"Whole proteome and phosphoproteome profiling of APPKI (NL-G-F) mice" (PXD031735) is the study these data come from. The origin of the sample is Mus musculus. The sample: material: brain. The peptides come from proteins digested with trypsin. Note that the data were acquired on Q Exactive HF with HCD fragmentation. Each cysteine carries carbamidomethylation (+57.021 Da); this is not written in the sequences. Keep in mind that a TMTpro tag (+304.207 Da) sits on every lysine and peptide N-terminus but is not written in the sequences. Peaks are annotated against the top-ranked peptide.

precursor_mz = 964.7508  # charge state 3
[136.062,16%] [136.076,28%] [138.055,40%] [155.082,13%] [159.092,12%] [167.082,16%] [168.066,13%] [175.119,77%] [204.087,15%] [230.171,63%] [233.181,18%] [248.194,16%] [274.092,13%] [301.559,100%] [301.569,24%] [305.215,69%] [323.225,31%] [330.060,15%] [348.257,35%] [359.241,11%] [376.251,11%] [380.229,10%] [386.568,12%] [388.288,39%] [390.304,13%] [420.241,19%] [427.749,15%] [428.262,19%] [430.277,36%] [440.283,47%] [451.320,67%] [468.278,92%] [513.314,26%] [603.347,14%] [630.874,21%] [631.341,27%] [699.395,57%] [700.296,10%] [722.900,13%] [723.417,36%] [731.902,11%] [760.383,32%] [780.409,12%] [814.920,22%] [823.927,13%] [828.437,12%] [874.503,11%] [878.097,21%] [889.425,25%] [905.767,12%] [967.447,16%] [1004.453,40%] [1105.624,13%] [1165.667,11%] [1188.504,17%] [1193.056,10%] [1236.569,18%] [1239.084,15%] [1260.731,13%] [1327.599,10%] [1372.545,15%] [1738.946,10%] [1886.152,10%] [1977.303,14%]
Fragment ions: y1 175.119, y3 359.241, y4 430.277, b1 468.278, b2 631.341, b3 760.383, b4 889.425, b5 1004.453, y5-CH4SO 513.314, y6-CH4SO 699.395, y7-CH4SO 828.437, y8-CH4SO 1260.731, b7-H3PO4 1188.504, a1 440.283, a2 603.347, Y immonium 136.076, W immonium 159.092, whole tag 305.215
ID: YYEEDS(ph)DS(ph)DKEWM(ox)AALR (very high)
Calculated mass: 2891.2259 Da
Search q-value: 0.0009
From protein: E3 ubiquitin-protein ligase Praja-1 (Pja1, O55176)
Precursor neutral mass: 2891.231 Da